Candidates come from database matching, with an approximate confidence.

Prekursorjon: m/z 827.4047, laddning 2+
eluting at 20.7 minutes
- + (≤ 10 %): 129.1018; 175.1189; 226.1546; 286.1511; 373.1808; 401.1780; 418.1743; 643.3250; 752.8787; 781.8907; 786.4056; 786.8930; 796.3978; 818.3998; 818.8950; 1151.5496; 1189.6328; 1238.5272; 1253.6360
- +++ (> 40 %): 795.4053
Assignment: REDM[Oxidation]AQYQSLIQR - 90%
Mods: oxidation on M4
Precursor mass error: +0.5 ppm
Explained intensity: 84%
Bonds covered: 3 of 12
Taxon: Akkermansia muciniphila
Neutral mass: 1652.795 Da
Order not fixed by the main ion series: R1-E2, M4-Q12
Peak identities: prec-CH4SO^2+ 795.4053, prec-NH3^2+ 818.8950, b3 401.1780, prec-H2O^2+ 818.3998, y1 175.1189, y10-CH4SO 1189.6328, y10 1253.6360, b2 286.1511, a3 373.1808

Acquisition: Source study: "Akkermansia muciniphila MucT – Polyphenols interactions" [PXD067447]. This sample is of Akkermansia muciniphila ATCC BAA-835 origin. Experimental condition: strain: MucT (ATCC BAA-835); material: cells; medium: basal medium; treatment: vehicle control; time: 12 h. The protease here was trypsin. Fragmentation was carried out by HCD, with Orbitrap Exploris 480 as the instrument.